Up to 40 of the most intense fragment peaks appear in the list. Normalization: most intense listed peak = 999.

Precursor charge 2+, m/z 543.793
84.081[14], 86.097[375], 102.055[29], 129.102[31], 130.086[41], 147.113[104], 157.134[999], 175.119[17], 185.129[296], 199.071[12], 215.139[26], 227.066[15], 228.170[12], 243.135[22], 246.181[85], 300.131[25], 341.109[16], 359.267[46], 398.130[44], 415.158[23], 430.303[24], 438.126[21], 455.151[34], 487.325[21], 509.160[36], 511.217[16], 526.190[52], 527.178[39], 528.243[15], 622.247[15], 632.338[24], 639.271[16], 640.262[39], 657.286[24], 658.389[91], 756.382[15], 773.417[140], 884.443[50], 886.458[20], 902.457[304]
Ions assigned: 84.08 -> imm K-NH3; 86.10 -> imm L/I; 102.06 -> imm E; 129.10 -> y1-H2O; 130.09 -> y1-NH3; 147.11 -> y1; 157.13 -> a2; 185.13 -> b2; 215.14 -> int IE-CO; 228.17 -> y2-H2O; 243.14 -> int IE; 246.18 -> y2; 300.13 -> int NGGA; 359.27 -> y3; 430.30 -> y4; 487.33 -> y5; 639.27 -> b7-H2O; 640.26 -> b7-NH3; 657.29 -> b7; 658.39 -> y7; 773.42 -> y8; 884.44 -> y9-H2O; 902.46 -> y9
Best hit: AIEDNGGAIVK
How sure: 0.99
Could also be: none in contention
Formula: C46H79N13O17
Monoisotopic mass: 1085.5717 Da
Backbone bonds with an ion: 8 of 10
Protein: VOC domain-containing protein (FRAAL4180, Q0RI50)
Position in protein: 91-101
Measured neutral mass: 1085.571 Da
Stretches of unproven order: A1-I2, N5-G6

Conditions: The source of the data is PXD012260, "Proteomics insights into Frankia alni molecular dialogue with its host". Sample source (organism): Frankia alni ACN14a. Experimental condition: strain: ACN14a. Proteins were digested with trypsin. MS instrument: Q Exactive.